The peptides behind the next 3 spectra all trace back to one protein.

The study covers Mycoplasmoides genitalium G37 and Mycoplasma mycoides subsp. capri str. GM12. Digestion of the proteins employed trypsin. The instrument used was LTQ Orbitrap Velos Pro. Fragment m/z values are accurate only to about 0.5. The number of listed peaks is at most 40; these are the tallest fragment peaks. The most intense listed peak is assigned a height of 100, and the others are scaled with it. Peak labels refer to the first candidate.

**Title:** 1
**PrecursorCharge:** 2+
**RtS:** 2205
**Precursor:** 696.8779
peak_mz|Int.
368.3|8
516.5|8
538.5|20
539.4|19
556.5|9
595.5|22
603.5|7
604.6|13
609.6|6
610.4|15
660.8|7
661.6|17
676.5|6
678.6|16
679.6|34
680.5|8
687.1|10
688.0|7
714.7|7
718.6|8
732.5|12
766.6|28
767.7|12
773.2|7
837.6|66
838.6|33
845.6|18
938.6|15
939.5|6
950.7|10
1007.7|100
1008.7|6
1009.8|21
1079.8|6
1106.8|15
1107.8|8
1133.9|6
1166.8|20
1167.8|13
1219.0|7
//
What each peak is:
* 516.5 = y4
* 679.6 = y5 +Y
* 766.6 = y6 +S
* 837.6 = y7 +A
* 950.7 = y8 +I
* 1007.7 = y9 +G
* 1106.8 = y10 +V
* 604.6 = y11++ +T
* 556.5 = b6
* 714.7 = b8 +AS
* 1219.0 = b12
* 595.5 = y11-H2O++
* 368.3 = b4-H2O
* 538.5 = b6-H2O
* 609.6 = b7-H2O
* 610.4 = b7-NH3
* 661.6 = y5-H2O or y12++
* 680.5 = y5 M+1
* 767.7 = y6 M+1
* 838.6 = y7 M+1
* 1008.7 = y9 M+1
* 1107.8 = y10 M+1
Peptide candidates:
- ANTVGIASYEVLR: 0.99

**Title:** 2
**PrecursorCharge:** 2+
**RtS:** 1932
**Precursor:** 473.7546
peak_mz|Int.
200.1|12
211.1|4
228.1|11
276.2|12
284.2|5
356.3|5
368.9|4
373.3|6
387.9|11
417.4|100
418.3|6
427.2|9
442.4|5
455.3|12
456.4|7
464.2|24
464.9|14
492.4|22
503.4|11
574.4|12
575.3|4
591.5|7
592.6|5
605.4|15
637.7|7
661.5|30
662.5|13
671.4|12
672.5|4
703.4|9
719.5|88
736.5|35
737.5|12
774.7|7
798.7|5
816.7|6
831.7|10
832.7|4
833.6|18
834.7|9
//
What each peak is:
* 276.2 = y2 +TR
* 492.4 = y4 +SE
* 605.4 = y5 +I
* 736.5 = y6 +M
* 368.9 = y6++
* 833.6 = y7 +P
* 417.4 = y7++
* 211.1 = b2 +IP
* 455.3 = b4 +MI
* 671.4 = b6 +SE
* 719.5 = y6-NH3
* 464.9 = precursor-H2O++
* 672.5 = b6 M+1
* 737.5 = y6 M+1
* 834.7 = y7 M+1
Peptide candidates:
- IPMISETR: 0.99

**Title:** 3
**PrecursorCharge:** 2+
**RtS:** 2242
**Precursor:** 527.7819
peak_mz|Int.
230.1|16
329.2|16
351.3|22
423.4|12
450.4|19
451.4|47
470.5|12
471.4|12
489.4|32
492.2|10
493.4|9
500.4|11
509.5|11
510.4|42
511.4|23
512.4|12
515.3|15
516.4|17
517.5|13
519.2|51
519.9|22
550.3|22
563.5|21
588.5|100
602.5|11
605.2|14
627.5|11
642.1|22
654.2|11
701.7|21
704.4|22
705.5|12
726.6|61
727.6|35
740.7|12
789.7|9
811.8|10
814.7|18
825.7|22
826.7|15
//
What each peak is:
* 351.3 = y3 +FGK
* 450.4 = y4 +V
* 563.5 = y5 +L
* 726.6 = y6 +Y
* 825.7 = y7 +V
* 470.5 = y8++ +N
* 230.1 = b2 +DN
* 329.2 = b3 +V
* 492.2 = b4 +Y
* 605.2 = b5 +L
* 704.4 = b6 +V
* 519.2 = precursor-H2O++
* 705.5 = b6 M+1
* 727.6 = y6 M+1
* 826.7 = y7 M+1
Peptide candidates:
- DNVYLVFGK: 0.99

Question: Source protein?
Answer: Putative tRNA (cytidine(34)-2'-O)-methyltransferase (TS59_0677, A0AAE2EJ41, Mycoplasma mycoides).

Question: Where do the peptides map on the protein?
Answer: DNVYLVFGK (100-108), IPMISETR (128-135), ANTVGIASYEVLR (140-152).

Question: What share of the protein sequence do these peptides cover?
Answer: Coverage 17% (30/181 residues).